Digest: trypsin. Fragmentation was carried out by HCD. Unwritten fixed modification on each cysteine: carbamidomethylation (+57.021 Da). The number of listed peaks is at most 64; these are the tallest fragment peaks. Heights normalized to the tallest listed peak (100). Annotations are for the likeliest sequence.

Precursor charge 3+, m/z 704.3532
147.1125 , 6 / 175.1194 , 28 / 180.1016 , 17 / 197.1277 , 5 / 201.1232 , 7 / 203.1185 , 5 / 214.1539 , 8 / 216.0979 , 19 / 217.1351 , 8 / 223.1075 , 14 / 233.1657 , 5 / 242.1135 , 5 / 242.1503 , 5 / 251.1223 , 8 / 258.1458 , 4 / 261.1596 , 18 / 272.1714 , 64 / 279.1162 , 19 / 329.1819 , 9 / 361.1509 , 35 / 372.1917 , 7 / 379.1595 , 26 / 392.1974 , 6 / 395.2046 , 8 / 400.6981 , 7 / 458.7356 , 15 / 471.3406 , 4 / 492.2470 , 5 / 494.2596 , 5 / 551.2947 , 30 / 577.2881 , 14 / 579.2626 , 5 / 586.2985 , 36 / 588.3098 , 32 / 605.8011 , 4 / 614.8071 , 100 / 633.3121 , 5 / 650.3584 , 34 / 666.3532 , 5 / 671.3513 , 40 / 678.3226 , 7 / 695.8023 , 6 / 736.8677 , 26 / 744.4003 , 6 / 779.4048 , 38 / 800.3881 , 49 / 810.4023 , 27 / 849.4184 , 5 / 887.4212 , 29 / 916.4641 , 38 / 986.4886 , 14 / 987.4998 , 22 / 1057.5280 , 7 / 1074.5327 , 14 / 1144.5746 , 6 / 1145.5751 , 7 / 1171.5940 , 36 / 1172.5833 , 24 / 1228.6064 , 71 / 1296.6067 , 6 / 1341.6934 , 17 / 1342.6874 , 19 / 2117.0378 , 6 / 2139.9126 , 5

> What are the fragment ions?
175.1194 [y1] | 395.2046 [y3] | 551.2947 [y5] | 650.3584 [y6] | 779.4048 [y7] | 916.4641 [y8] | 458.7356 [y8++] | 987.4998 [y9] | 494.2596 [y9++] | 1074.5327 [y10] | 1171.5940 [y11] | 586.2985 [y11++] | 1228.6064 [y12] | 614.8071 [y12++] | 1341.6934 [y13] | 671.3513 [y13++] | 736.8677 [y14++] | 810.4023 [y15++] | 379.1595 [b3] | 492.2470 [b4] | 577.2881 [y11-H2O++] | 605.8011 [y12-H2O++] | 361.1509 [b3-H2O] | 800.3881 [b15-H2O++] | 223.1075 [a2] | 214.1539 [QI-CO internal] | 216.0979 [SQ internal] | 233.1657 [IF-CO internal] | 242.1135 [GPS internal] | 242.1503 [QI internal] | 251.1223 [FM-CO internal] | 261.1596 [IF internal] | 279.1162 [FM internal] | 329.1819 [SQI internal] | 392.1974 [IFM internal] | 1342.6874 [y13 iso1]

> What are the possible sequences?
YSQIFMIGPSAHEVGVGYR [99%]

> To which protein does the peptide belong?
Fe(3+) dicitrate transport protein FecA (fecA, P13036, Escherichia coli), residues 424 to 442.

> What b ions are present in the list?
b3 and b4.

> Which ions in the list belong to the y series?
y1, y3, y5, y6, y7, y8, y9, y10, y11, y12, y13, y14 and y15.